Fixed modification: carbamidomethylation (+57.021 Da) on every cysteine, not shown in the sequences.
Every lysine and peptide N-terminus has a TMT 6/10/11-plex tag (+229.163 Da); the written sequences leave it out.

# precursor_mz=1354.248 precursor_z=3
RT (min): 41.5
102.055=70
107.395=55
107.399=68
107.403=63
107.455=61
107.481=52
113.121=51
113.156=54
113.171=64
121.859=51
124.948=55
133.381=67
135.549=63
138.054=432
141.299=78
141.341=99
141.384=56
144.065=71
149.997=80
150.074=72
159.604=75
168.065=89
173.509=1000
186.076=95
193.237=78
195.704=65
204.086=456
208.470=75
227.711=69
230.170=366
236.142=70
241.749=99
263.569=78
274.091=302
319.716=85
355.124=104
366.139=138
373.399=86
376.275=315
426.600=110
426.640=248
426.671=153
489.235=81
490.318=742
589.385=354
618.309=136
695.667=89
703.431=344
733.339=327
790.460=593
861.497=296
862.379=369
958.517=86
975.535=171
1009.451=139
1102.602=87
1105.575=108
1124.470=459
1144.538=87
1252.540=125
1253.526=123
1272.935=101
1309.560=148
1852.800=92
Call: MQEDEFDQGNQEQEDNSNAEMEEENASNVNK
Posterior probability: 0.90
Next best: n/a
Modified residues: only the fixed ones
Chemical formula: C156[13C]8H252N44[15N]2O70S2
Calculated monoisotopic mass: 4059.7224 Da
Precursor neutral mass: 4059.722 Da
Fragment matches: 102.055 = immonium E | 230.170 = whole tag | 376.275 = y1 | 490.318 = y2 | 589.385 = y3 | 618.309 = b3 | 703.431 = y4 | 733.339 = b4 | 790.460 = y5 | 861.497 = y6 | 862.379 = b5 | 958.517 = y7-NH3 | 975.535 = y7 | 1009.451 = b6 | 1124.470 = b7 | 1252.540 = b8 | 1309.560 = b9

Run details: Taxon: Homo sapiens. Experimental condition: material: pituitary tumour tissue; clinical group: non-functioning pituitary tumour; extract: TiO2 phosphopeptide enrichment; tmt channels: non-invasive/non-recurrent (126), invasive (127, 129), recurrent (130); fraction: bRPLC fraction 2. The sample was digested using trypsin. Measured on LTQ Orbitrap (HCD).